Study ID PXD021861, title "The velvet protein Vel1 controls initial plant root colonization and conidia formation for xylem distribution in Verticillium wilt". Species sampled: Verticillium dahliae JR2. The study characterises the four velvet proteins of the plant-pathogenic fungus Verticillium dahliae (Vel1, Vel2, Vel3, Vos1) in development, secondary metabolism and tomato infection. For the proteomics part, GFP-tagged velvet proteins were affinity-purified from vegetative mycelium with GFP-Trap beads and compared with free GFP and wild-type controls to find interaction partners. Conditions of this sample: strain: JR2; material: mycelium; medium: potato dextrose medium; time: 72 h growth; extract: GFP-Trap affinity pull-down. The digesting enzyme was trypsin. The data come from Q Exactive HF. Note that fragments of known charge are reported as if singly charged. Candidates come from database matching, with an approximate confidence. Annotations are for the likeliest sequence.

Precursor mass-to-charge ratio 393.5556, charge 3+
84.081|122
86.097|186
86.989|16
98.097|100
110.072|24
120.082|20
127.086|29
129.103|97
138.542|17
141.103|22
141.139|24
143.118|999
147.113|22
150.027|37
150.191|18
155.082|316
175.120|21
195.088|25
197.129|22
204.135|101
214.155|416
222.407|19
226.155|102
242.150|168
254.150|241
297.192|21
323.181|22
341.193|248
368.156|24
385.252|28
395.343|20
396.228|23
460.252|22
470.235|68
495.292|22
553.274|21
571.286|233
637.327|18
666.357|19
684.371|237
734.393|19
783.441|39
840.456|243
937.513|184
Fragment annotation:
mz,ion
84.081,imm(K-NH3)
86.097,imm(L/I)
110.072,imm(H)
127.086,int. PG-CO
129.103,y1-H2O
143.118,a1
147.113,y1
155.082,int. PG
195.088,int. HG
204.135,y2
214.155,a2
242.150,b2
254.150,int. PGV
323.181,y3-H2O
341.193,y3
368.156,int. TEH
396.228,b4
460.252,y9-H2O^2
470.235,y4
495.292,b5
553.274,y5-H2O
571.286,y5
666.357,y6-H2O
684.371,y6
783.441,y7
840.456,y8
937.513,y9
Best hit: [Carbamidomethyl]-IAPGVLTEHGK
Assignment confidence: moderate, 65%
Could also be: something unlisted - very low, 35%